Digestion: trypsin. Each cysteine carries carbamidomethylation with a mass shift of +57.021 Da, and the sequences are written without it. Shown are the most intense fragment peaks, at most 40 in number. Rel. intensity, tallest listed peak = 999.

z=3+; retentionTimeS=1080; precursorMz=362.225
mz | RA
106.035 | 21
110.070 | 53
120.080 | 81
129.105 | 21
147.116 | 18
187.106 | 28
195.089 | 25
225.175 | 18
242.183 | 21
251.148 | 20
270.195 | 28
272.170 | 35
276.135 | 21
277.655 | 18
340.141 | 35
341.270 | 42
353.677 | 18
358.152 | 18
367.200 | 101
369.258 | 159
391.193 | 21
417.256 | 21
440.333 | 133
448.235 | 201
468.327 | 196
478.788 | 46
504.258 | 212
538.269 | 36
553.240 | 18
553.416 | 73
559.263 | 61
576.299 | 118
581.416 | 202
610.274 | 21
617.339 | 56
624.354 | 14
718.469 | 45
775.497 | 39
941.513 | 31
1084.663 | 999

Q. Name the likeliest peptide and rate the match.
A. RIVVLHGYK (high, 99%)

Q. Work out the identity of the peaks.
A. 110.07 Imm-H, 270.20 b2, 341.27 a3, 358.15 int HGY, 367.20 y3, 369.26 b3, 440.33 a4, 468.33 b4, 504.26 y4, 553.42 a5, 581.42 b5, 617.34 y5, 718.47 b6, 775.50 b7, 1084.66 parent

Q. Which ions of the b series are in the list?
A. b2, b3, b4, b5, b6 and b7.